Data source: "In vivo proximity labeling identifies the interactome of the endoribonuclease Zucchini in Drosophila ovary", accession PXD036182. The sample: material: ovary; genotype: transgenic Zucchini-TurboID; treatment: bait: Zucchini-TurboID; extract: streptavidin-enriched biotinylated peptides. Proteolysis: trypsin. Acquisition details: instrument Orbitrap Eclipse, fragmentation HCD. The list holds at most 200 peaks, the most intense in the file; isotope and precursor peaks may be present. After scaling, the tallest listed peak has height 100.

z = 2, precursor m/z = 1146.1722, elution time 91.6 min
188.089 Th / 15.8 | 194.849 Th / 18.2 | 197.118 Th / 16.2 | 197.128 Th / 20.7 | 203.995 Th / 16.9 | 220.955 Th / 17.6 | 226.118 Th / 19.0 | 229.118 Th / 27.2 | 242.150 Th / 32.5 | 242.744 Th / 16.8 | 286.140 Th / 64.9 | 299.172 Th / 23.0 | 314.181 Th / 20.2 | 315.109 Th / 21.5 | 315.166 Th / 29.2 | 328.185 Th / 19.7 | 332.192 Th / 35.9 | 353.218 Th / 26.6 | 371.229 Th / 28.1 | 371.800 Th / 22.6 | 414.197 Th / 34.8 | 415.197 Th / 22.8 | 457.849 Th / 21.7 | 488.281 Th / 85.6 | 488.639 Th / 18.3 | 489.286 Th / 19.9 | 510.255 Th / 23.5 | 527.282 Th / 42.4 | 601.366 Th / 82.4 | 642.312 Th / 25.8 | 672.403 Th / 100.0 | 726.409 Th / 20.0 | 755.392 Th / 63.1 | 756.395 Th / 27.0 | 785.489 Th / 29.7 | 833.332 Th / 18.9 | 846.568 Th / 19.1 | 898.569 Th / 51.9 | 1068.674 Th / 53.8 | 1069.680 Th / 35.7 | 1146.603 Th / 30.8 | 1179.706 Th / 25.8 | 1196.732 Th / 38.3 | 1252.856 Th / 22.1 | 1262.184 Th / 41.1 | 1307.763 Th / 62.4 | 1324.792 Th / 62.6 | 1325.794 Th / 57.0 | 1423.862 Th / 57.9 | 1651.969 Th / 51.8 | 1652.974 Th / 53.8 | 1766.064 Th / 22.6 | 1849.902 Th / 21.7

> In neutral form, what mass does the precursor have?
A neutral mass of 2290.330 Da follows from (m/z − 1.00728) × 2.

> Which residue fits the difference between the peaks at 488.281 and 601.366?
Gap: 113.085 | Match: leucine or isoleucine (L/I) | Residue mass: 113.084

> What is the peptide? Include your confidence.
IDGLQLDLVQQGILLALGVQGK, 99%

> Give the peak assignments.
672.403: y7, 488.281: y5, 601.366: y6, 286.140: b3, 755.392: b7, 1324.792: y13, 1307.763: y13-17, 1423.862: y14, 1325.794: y13 iso1, 1068.674: y11, 1652.974: y16 iso1, 898.569: y9, 1651.969: y16, 527.282: b5, 1196.732: y12, 332.192: y3, 1069.680: y11 iso1, 414.197: internal DGLQ, 242.150: internal LQ, 785.489: y8, 315.166: y3-17, 229.118: b2, 756.395: b7 iso1, 1179.706: y12-17, 510.255: b5-17, 299.172: internal GLQ, 314.181: y3-18, 489.286: y5 iso1, 328.185: internal DLV

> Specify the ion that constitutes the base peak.
mz=672.403; ion=y7; description=the last 7 residues (ALGVQGK), charge 1+

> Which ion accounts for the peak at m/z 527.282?
The peak at m/z 527.282 is b5: the first 5 residues (IDGLQ), charge 1+.

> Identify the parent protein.
RNA cytidine acetyltransferase (l(1)G0020, Q9W3C1), residues 825 to 846.